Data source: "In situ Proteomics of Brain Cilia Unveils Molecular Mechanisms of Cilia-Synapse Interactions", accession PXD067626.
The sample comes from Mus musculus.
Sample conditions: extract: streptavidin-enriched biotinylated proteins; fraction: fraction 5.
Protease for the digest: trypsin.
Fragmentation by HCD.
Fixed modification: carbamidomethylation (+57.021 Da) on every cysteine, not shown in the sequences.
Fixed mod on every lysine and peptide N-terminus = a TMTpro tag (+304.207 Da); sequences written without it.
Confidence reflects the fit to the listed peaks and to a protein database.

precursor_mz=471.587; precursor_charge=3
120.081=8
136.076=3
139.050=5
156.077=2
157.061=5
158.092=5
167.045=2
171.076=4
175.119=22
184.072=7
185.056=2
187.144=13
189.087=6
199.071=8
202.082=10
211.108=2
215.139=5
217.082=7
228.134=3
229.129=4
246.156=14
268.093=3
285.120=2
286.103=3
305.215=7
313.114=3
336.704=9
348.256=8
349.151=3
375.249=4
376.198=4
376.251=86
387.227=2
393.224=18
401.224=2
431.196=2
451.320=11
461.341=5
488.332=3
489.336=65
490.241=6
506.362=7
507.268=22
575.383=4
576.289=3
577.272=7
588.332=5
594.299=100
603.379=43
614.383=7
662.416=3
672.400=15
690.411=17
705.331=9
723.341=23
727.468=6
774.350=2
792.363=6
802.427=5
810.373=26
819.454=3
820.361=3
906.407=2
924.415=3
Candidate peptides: {"ALNSESNFAR": 0.99}
Mods: only the fixed ones | Theoretical neutral mass: 1411.7380 Da | Bonds covered: 9 of 9 | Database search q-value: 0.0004 | Taxon: Mus musculus | Neutral mass: 1411.739 Da | Peptide ends: one end was not made by the enzyme | Order not shown by the fragments: none
Annotation:
| m/z | ion |
|---|---|
| 594.299 | y5+ |
| 376.251 | b1+ |
| 489.336 | b2+ |
| 603.379 | b3+ |
| 810.373 | y7+ |
| 723.341 | y6+ |
| 175.119 | y1+ |
| 507.268 | y4+ |
| 393.224 | y3+ |
| 690.411 | b4+ |
| 672.400 | b4-H2O+ |
| 246.156 | y2+ |
| 202.082 | int. NS |
| 705.331 | y6-H2O+ |
| 348.256 | a1+ |
| 199.071 | int. SE-H2O |
| 120.081 | immonium F |
| 217.082 | int. SE |
| 184.072 | int. NS-H2O |
| 305.215 | intact tag |
| 577.272 | y5-NH3+ |
| 189.087 | int. SE-CO |
| 792.363 | y7-H2O+ |
| 490.241 | y4-NH3+ |
| 802.427 | b5-NH3+ |
| 461.341 | a2+ |
| 158.092 | y1-NH3+ |
| 575.383 | a3+ |
| 376.198 | y3-NH3+ |
| 229.129 | y2-NH3+ |
| 349.151 | int. SNF |
| 576.289 | y5-H2O+ |
| 924.415 | y8+ |
| 819.454 | b5+ |
| 228.134 | int. LN |
| 662.416 | a4+ |
| 906.407 | y8-H2O+ |